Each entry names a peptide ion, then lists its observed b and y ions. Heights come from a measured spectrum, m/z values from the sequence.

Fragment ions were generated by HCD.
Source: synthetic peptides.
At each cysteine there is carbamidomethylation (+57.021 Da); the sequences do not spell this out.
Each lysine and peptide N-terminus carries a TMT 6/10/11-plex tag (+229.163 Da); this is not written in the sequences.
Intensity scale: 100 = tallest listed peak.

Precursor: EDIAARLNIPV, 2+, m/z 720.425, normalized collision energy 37
215.139:100 (y2)
328.223:3 (y3)
359.213:23 (b1)
443.253:25 (b6++)
474.240:70 (b2)
499.795:5 (b7++)
556.817:83 (b8++)
587.324:19 (b3)
613.359:33 (b9++)
658.361:33 (b4)
661.885:11 (b10++)
711.451:9 (y6)
729.398:17 (b5)
782.488:5 (y7)
853.525:12 (y8)
966.609:41 (y9)
1081.636:17 (y10)
1112.626:11 (b8)
1225.710:6 (b9)

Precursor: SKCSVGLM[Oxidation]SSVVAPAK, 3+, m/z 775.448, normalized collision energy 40
272.686:11 (y3++)
308.205:1 (y4++)
317.202:2 (b1)
337.734:2 (b2++)
376.276:43 (y1)
417.749:3 (b3++)
447.313:15 (y2)
461.265:15 (b4++)
510.799:15 (b5++)
539.310:50 (b6++)
544.366:100 (y3)
595.852:44 (b7++)
615.403:51 (y4)
624.365:1 (y10++)
669.370:15 (b8++)
674.460:2 (b2)
702.410:1 (y12++)
712.886:9 (b9++)
714.471:21 (y5)
756.402:11 (b10++)
805.936:4 (b11++)
813.540:6 (y6)
834.491:4 (b3)
855.470:2 (b12++)
900.572:4 (y7)
921.523:8 (b4)
987.604:3 (y8)
1004.570:1 (y15++)
1020.591:7 (b5)
1077.613:11 (b6)
1190.697:7 (b7)

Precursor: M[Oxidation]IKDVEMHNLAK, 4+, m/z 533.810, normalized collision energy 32
376.276:35 (y1)
406.253:15 (y5++)
447.313:100 (y2)
471.773:12 (y6++)
481.791:15 (b4++)
486.933:29 (b8+++)
524.947:69 (b9+++)
531.325:6 (b5++)
560.397:52 (y3)
562.642:15 (b10+++)
585.829:4 (y8++)
586.321:6 (b11+++)
595.846:56 (b6++)
661.367:79 (b7++)
674.440:48 (y4)
729.896:15 (b8++)
786.918:2 (b9++)
811.499:2 (y5)